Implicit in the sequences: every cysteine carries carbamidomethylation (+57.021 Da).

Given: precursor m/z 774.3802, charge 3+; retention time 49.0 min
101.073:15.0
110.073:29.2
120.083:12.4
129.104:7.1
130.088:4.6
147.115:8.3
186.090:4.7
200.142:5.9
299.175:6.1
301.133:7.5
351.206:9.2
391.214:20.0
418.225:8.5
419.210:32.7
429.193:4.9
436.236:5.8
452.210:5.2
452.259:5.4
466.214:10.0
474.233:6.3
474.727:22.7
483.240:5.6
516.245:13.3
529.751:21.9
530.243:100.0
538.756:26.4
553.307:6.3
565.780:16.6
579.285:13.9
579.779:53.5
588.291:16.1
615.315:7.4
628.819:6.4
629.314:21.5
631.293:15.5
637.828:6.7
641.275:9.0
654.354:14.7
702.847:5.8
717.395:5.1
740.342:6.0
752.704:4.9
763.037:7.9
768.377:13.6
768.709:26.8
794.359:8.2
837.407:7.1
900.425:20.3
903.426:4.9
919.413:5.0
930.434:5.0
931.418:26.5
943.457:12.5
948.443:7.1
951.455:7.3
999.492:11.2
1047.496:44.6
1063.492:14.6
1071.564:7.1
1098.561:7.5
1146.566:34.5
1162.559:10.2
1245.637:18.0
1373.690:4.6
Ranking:
#1 QGIHPDYHQVVFMDTTTGFK (99%)
Error: +10.4 ppm; Explained intensity: 82%; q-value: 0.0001; Protein's organism: Carnobacterium maltaromaticum
Annotation:
  147.115 y1
  351.206 y3
  452.259 y4
  553.307 y5
  654.354 y6
  900.425 y8
  1047.496 y9
  1146.566 y10
  1245.637 y11
  1373.690 y12
  837.407 y14²⁺
  943.457 y16²⁺
  186.090 b2
  299.175 b3
  436.236 b4
  948.443 b8
  474.727 b8²⁺
  538.756 b9²⁺
  588.291 b10²⁺
  637.828 b11²⁺
  129.104 y1-H2O
  130.088 y1-NH3
  418.225 b4-H2O
  419.210 b4-NH3
  631.293 b6-NH3
  794.359 b7-NH3
  930.434 b8-H2O
  931.418 b8-NH3
  466.214 b8-NH3²⁺
  529.751 b9-H2O²⁺
  530.243 b9-NH3²⁺
  579.285 b10-H2O²⁺
  579.779 b10-NH3²⁺
  628.819 b11-H2O²⁺
  629.314 b11-NH3²⁺
  702.847 b12-NH3²⁺
  101.073 a1
  768.377 prec-H2O³⁺
  768.709 prec-NH3³⁺
  301.133 internal YH
  429.193 internal YHQ
  641.275 internal PDYHQ
  740.342 internal PDYHQV
  110.073 immonium H
  120.083 immonium F

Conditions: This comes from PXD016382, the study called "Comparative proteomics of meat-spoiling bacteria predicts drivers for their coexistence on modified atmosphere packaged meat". Conditions of this sample: material: bacterial cells; medium: meat simulation medium; time: exponential growth phase. The sample was digested using trypsin. Precursors were fragmented using HCD; instrument: Q Exactive HF-X.